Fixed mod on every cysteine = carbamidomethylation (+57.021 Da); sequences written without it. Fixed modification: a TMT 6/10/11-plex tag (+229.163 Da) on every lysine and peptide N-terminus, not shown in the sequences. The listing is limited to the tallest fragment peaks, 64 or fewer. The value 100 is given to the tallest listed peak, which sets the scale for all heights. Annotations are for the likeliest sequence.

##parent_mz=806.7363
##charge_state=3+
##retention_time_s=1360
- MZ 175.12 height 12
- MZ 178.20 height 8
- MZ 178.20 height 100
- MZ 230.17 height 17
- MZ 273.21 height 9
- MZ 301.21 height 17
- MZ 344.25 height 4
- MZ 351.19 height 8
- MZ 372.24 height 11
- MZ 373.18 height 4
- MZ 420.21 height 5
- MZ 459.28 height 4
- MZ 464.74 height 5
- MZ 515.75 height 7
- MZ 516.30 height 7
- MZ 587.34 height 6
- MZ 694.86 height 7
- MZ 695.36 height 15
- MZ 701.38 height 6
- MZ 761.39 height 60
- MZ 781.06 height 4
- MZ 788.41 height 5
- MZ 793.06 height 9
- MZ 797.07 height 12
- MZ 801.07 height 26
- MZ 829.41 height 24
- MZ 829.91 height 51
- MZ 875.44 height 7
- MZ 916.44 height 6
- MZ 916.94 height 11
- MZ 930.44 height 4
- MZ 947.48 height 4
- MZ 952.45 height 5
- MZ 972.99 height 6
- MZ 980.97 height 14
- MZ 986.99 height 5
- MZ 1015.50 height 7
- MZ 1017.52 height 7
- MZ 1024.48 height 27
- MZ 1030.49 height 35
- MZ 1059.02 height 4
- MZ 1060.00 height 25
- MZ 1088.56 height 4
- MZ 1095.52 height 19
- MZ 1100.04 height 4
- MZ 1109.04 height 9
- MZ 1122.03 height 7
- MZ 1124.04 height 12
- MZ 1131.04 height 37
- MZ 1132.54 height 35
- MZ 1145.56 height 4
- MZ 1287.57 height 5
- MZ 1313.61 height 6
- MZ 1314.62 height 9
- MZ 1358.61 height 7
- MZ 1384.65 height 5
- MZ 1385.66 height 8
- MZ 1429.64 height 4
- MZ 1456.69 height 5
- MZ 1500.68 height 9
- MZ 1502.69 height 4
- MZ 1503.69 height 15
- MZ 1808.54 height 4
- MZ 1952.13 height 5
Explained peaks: y1 at 175.12, y9 at 761.39, y12 at 1030.49, y12++ at 515.75, b1 at 301.21, b2 at 372.24, b3 at 459.28, b4 at 516.30, b5 at 587.34, b7 at 701.38, b8 at 788.41, b9 at 875.44, b11 at 1017.52, b12 at 1088.56, b15++ at 694.86, b18++ at 829.41, y4-NH3 at 373.18, y15-NH3 at 1313.61, y16-NH3 at 1384.65, a1 at 273.21, a2 at 344.25, precursor-NH3+++ at 801.07, whole tag at 230.17, y16-NH3 M+1 at 1385.66
Likeliest peptide: AASGAGGSSAAAGSRPGDGGSLGSGAR
Certainty: 99%
Next best: -
Monoisotopic mass: 2417.1846 Da
Mass error: +1.0 ppm
Matched intensity: 36%
Cleavages seen: 13 of 26
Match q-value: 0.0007
Protein: Protein CDV3 (Cdv3, Q4VAA2)
Specificity: one end was not made by the enzyme

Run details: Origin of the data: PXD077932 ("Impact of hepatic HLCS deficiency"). The biological source of the sample is Mus musculus. Recorded for this sample: run type: fraction series; material: liver; genotype: Hlcs floxed; time: 24 h fasted; tmt mix: eGFP-injected control and iCre-injected Hlcs liver knockout; fraction: 7. Enzyme: trypsin. Fragmentation by HCD; spectra measured on Orbitrap Fusion Lumos.